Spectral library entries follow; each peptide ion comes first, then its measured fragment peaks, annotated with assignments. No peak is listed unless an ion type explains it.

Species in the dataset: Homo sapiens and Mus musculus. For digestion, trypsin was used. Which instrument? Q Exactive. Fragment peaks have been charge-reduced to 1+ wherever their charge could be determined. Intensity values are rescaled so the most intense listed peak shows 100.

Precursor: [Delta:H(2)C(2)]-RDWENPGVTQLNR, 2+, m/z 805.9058
175.119 (7) (y1)
183.124 (3) (b1)
272.135 (2) (y2-NH3)
281.125 (1) (b2-NH3)
298.152 (4) (b2)
613.274 (3) (b4)
631.353 (1) (y5)
727.314 (4) (b5)
787.443 (1) (y7)
884.495 (9) (y8)
980.459 (3) (b8)
998.539 (5) (y9)
1127.580 (1) (y10)
1313.658 (6) (y11)
1428.684 (6) (y12)
1436.692 (3) (b12)
1610.803 (100) (parent)
Match confidence: 90%